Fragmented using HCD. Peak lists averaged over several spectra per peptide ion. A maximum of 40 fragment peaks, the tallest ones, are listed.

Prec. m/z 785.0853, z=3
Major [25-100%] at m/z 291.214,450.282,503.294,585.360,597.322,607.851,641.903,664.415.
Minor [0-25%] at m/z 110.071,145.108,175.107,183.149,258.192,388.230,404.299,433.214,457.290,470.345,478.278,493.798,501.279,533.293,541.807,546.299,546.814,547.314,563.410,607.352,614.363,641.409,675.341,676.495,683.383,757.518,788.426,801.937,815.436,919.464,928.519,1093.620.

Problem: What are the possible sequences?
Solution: [iTRAQ4plex]-IENLSNLHQLQMLELGSNR
Certainty: very strong

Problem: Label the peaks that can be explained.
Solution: 110.071 immonium H, 145.108 cleaved tag, 258.192 b(1), 433.214 y(4), 501.279 b(3), 533.293 b(8)++, 546.299 y(5), 597.322 b(9)++, 614.363 b(4), 675.341 y(6), 683.383 b(5)-H2O, 788.426 y(7), 815.436 b(6), 919.464 y(8), 928.519 b(7)

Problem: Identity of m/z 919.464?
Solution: For m/z 919.464, the assignment is y(8): the last 8 residues (MLELGSNR), charge 1+.

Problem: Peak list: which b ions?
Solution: b1, b3, b4, b6, b7, b8 and b9.

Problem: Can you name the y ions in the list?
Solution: y4, y5, y6, y7 and y8.